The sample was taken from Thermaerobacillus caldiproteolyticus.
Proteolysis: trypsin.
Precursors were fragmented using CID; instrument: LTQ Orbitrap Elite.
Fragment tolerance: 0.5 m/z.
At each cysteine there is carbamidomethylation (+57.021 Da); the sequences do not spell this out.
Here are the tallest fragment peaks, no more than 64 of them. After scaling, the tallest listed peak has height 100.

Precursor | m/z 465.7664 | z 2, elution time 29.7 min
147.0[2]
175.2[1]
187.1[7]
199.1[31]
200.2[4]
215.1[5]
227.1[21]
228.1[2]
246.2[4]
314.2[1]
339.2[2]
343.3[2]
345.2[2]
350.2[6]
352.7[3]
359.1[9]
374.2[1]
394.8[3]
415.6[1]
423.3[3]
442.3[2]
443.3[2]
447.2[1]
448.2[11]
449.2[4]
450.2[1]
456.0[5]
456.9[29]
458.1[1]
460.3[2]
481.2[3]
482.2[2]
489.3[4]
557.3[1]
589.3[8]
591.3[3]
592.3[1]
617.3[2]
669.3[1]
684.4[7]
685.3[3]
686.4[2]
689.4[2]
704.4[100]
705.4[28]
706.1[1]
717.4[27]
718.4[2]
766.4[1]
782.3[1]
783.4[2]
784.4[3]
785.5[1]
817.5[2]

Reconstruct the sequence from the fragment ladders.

Precursor at m/z 465.7664 and 2+, hence neutral mass 929.518 Da.

y series (read from the C-terminus; start 19.018, water plus a proton):
y2 246.2: +227.2 = a gap consistent with A + R, or K/Q + V, or L/I + N
y4 489.3: +243.1 = a gap consistent with D + K/Q, or E + N, or G + W, or R + S
y5 617.3: +128.0 = K/Q
y6 704.4: +87.1 = S
y7 817.5: +113.1 = L/I
Intact peptide (MH+) less the final y ion: 113.0 = L/I

We read the b series from the N-terminus, starting from a proton (1.007):
b2 227.1: +226.1 = a gap consistent with E + P, or L/I + L/I
b? 685.3: +458.2 = a gap (residues unknown)
b? 784.4: +99.1 = V
From: last b ion; to: whole peptide (MH+ - H2O); difference: 128.1 = K/Q

Putting the steps together: LLS(K/Q){243.1}V(K/Q). This is not a full sequence. I and L are not distinguished.

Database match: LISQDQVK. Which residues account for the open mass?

243.1 = DQ (calculated 243.086)
Calculated mass 929.518 Da; observed 929.518 Da.

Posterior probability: 99%
Interpreted peaks:
* 199.1 = a2
* 227.1 = b2
* 246.2 = y2
* 352.7 = y6(2+)
* 456.9 = prec-H2O(2+)
* 489.3 = y4
* 617.3 = y5
* 685.3 = b6
* 704.4 = y6
* 705.4 = y6 iso1
* 784.4 = b7
* 785.5 = b7 iso1
* 817.5 = y7